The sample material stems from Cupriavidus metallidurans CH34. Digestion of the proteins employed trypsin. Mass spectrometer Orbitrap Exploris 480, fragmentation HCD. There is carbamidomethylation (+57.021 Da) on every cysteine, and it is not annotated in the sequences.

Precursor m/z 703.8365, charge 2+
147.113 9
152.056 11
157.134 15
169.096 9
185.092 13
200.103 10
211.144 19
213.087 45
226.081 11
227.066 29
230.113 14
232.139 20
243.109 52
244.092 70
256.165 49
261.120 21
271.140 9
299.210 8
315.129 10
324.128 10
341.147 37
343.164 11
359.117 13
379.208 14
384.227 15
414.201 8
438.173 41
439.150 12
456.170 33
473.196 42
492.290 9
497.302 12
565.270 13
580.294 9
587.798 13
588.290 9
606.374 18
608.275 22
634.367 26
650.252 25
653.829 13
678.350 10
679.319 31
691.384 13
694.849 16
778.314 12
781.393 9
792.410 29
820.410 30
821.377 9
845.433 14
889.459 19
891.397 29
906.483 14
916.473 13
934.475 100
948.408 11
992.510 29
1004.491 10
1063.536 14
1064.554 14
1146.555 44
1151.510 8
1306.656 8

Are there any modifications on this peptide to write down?
The answer is no.

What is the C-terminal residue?
N, that is, asparagine.

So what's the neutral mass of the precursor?
It is 1405.658 Da, since (m/z − 1.00728) × 2 gives that value.

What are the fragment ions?
ion	m/z
y2 +QN	261.12
y4 +PD	473.20
y11	1151.51
b3 +AAI	256.17
b5 +AG	384.23
b6 +L	497.30
b7 +H	634.37
b8 +G	691.38
b10 +EN	934.48
b12 +PD	1146.56
y2-H2O	243.11
y2-NH3	244.09
y3-NH3	359.12
y4-NH3	456.17
b10-H2O	916.47
b12-NH3^2	565.27
a7	606.37
a10	906.48
internal-HGE	324.13
internal-ENP	341.15
internal-AGLH	379.21
internal-HGEN	438.17

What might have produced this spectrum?
* AAIAGLHGENPDQN (firm)

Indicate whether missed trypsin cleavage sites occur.
None were missed.

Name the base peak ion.
m/z 934.475 is labelled b10, which refers to the first 10 residues (AAIAGLHGEN), charge 1+.

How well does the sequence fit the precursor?
m/z calculated: 703.8366. Resulting error: -0.1 ppm.